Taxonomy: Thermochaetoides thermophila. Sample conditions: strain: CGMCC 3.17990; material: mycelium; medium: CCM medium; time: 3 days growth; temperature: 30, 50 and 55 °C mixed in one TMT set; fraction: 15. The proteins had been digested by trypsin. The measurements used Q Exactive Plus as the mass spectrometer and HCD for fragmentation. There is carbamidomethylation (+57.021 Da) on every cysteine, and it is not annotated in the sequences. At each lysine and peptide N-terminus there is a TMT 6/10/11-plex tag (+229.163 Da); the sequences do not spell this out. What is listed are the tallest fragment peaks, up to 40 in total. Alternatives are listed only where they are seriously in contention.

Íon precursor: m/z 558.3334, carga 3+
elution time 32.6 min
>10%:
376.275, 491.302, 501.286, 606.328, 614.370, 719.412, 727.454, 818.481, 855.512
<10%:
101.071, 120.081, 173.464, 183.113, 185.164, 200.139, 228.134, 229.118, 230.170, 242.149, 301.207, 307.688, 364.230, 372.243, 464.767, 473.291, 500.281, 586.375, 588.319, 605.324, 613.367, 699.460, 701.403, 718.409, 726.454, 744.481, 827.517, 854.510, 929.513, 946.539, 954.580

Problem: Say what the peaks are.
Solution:
  101.071 imm. Q
  200.139 int QV-CO
  228.134 int QV
  229.118 int LD
  230.170 cleaved tag
  242.149 int IQ
  301.207 b1
  372.243 b2
  376.275 y1
  464.767 y6-H2O^2+
  473.291 a3
  491.302 y2
  501.286 b3
  586.375 a4
  588.319 y3-H2O
  606.328 y3
  614.370 b4
  699.460 a5
  701.403 y4-H2O
  719.412 y4
  727.454 b5
  818.481 y5
  827.517 a6
  855.512 b6
  929.513 y6-NH3
  946.539 y6
  954.580 b7

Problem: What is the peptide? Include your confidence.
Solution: AAEIIQVLDDK (high)

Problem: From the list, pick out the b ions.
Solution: b1, b2, b3, b4, b5, b6 and b7.

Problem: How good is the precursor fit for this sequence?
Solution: Computed m/z 558.3344, giving -1.7 ppm error.

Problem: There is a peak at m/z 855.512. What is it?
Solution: The ion observed at m/z 855.512 is b6. It represents the first 6 residues (AAEIIQ), charge 1+.